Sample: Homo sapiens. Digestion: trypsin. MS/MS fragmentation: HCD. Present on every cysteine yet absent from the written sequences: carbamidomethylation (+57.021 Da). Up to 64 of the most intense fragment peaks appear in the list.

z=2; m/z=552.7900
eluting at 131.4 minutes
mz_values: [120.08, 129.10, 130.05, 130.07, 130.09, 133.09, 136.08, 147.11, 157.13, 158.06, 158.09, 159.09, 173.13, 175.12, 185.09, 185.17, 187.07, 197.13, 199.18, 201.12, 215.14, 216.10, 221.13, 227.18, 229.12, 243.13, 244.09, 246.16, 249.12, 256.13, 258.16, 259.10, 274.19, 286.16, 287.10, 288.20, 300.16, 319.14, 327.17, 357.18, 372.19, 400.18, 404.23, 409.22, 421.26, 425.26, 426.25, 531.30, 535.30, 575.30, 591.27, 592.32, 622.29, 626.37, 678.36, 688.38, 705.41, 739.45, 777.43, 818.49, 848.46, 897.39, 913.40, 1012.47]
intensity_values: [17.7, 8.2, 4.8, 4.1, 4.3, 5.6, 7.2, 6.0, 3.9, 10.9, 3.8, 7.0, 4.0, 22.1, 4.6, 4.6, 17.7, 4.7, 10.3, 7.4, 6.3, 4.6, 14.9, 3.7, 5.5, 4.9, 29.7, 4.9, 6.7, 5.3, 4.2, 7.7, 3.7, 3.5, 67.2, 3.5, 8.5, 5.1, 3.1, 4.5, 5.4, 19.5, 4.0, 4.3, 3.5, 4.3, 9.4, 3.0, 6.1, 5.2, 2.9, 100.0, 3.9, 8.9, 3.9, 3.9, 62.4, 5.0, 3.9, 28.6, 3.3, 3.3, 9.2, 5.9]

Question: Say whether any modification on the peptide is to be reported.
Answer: Yes. Present: carbamylation on the N-terminus.

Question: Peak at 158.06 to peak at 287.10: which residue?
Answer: Gap: 129.04 | Match: glutamate (E) | Residue mass: 129.04

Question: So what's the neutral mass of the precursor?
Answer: Taking the proton mass 1.00728 off the m/z and then multiplying by 2 gives 1103.565 Da.

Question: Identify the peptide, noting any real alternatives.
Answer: (carb)-GGELIGNFVR
Conf.: 90%

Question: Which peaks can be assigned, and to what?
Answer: 175.12 y1+ +R, 274.19 y2+ +V, 421.26 y3+ +F, 535.30 y4+ +N, 592.32 y5+ +G, 705.41 y6+ +I, 818.49 y7+ +L, 158.06 b2+ +(carb)-GG, 287.10 b3+ +E, 400.18 b4+ +L, 158.09 y1-NH3+, 404.23 y3-NH3+, 575.30 y5-NH3+, 688.38 y6-NH3+, 259.10 a3+, 372.19 a4+, 187.07 internal-GE, 199.18 internal-LI-CO, 215.14 internal-EL-CO, 227.18 internal-LI, 243.13 internal-EL, 300.16 internal-GEL, 319.14 internal-GNF, 120.08 F immonium

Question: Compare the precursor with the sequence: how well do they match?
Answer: m/z (calc) = 552.7935; error = -6.3 ppm.

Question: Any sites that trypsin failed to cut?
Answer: No missed cleavages.

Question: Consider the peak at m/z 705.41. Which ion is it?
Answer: m/z 705.41 is identified as y6+, representing the last 6 residues (IGNFVR), charge 1+.

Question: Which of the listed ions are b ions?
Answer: b2, b3 and b4.